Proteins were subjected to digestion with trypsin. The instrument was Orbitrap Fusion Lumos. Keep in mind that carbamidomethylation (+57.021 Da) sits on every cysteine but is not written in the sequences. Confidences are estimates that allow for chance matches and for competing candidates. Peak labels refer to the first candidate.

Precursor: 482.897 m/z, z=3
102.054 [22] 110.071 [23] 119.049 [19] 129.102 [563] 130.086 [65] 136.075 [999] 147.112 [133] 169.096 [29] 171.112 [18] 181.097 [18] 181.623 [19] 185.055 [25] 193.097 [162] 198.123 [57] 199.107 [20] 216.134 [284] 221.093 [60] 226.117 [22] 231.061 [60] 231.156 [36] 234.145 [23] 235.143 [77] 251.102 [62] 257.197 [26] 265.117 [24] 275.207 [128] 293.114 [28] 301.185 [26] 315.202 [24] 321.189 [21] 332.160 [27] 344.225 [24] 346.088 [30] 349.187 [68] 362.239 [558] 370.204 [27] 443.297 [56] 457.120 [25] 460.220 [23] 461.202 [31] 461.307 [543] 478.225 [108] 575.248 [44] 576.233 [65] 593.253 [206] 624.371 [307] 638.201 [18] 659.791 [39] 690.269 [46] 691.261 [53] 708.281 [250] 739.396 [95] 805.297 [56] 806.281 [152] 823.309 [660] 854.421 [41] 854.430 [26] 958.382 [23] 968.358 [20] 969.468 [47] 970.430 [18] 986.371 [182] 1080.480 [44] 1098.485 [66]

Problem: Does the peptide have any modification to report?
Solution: No, none to report.

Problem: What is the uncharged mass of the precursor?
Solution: A neutral mass of 1445.669 Da follows from (m/z − 1.00728) × 3.

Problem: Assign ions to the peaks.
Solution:
102.054: imm(E)
129.102: y1-H2O
130.086: y1-NH3
136.075: imm(Y)
147.112: y1
169.096: b2-NH3
181.623: y3++
193.097: internal GY-CO
198.123: internal SK-H2O
216.134: internal SK
221.093: internal GY
231.061: internal DD
231.156: y4++
257.197: y2-H2O
265.117: internal YE-CO
275.207: y2
293.114: internal YE
315.202: internal VSK
321.189: a3
332.160: b3-NH3
344.225: y3-H2O
346.088: internal DDD
349.187: b3
362.239: y3
370.204: y6++
443.297: y4-H2O
460.220: b4-H2O
461.202: b4-NH3
461.307: y4
478.225: b4
575.248: b5-H2O
576.233: b5-NH3
593.253: b5
624.371: y5
659.791: y11++
690.269: b6-H2O
691.261: b6-NH3
708.281: b6
739.396: y6
805.297: b7-H2O
806.281: b7-NH3
823.309: b7
854.421: y7
958.382: a8
968.358: b8-H2O
986.371: b8
1080.480: y9-H2O
1098.485: y9

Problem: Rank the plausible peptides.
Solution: KGYEDDDYVSKK - 99%

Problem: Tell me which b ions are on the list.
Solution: b3, b4, b5, b6, b7 and b8.

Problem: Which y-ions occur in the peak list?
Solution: y1, y2, y3, y4, y5, y6, y7, y9 and y11.

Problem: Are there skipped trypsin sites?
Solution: 2, located after K1 and K11.

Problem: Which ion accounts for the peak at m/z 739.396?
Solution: At m/z 739.396 the ion is y6, which denotes the last 6 residues (DYVSKK), charge 1+.